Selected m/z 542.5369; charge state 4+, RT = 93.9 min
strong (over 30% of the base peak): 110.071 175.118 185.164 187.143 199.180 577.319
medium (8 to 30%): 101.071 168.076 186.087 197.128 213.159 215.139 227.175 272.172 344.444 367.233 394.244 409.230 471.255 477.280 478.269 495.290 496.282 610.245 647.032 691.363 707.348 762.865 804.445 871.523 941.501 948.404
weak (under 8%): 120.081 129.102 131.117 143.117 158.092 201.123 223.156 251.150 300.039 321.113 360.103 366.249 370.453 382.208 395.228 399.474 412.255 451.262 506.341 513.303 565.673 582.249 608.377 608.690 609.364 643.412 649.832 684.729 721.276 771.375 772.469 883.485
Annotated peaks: 175.118 = y1+ +R | 577.319 = y5+ | 691.363 = y6+ +N | 804.445 = y7+ +I | 941.501 = y8+ +H | 471.255 = y8++ | 649.832 = y11++ +DEL | 707.348 = y12++ +D | 771.375 = y13++ +Q | 186.087 = b2+ +QG | 412.255 = b4+ +LI | 513.303 = b5+ +T | 762.865 = y13-NH3++ | 168.076 = b2-H2O+ | 394.244 = b4-H2O+ | 395.228 = b4-NH3+ | 495.290 = b5-H2O+ | 608.377 = b6-H2O+ | 609.364 = b6-NH3+ | 101.071 = a1+ | 158.092 = a2+ | 360.103 = DDE internal | 110.071 = imm(H)
Peptide call: QGLITLQDDELHINPVHS(-h2o)R, probability 85%
Matched intensity: 39%
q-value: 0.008
Observed mass: 2166.118 Da

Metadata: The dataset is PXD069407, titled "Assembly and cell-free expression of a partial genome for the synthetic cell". Proteins were subjected to digestion with trypsin. Mass spectrometer: Q Exactive.